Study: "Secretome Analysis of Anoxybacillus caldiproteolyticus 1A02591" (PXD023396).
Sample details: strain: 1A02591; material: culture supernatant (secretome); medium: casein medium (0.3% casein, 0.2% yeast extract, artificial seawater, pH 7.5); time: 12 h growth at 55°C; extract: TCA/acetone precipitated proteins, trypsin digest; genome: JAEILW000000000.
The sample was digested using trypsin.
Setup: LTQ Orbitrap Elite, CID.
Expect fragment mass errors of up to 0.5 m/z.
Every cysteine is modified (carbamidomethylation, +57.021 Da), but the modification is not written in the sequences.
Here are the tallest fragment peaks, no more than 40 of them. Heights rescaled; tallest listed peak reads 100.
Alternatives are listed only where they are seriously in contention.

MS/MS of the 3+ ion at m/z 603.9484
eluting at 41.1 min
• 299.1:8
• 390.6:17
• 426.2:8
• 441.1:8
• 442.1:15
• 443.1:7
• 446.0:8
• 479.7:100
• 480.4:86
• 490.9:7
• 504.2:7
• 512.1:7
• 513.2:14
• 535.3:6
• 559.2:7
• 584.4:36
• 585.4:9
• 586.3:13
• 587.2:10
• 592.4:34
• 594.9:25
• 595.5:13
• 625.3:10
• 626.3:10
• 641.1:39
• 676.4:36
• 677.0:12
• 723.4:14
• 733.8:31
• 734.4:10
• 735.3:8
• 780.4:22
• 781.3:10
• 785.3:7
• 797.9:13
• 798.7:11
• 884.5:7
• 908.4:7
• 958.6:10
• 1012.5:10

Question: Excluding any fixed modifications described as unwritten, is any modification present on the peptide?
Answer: No modification to report.

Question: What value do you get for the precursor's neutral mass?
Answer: (m/z − 1.00728) × 3 = 1808.823 Da.

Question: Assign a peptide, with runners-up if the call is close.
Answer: QSGADALCVQGPEAGGHR
Probability correct: 99%

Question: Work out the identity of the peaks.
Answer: 641.1: y12^2; 584.4: y11^2; 676.4: y13^2; 733.8: y14^2; 780.4: y8; 390.6: y8^2; 442.1: b5-17; 513.2: b6-17; 723.4: y7; 797.9: y16^2; 1012.5: b10-18; 626.3: y6; 625.3: b7-18; 781.3: y8 iso1; 441.1: b5-18; 426.2: y4; 908.4: y9; 785.3: b8-18; 512.1: b6-18; 884.5: b9-18; 504.2: y10^2; 535.3: b11-18^2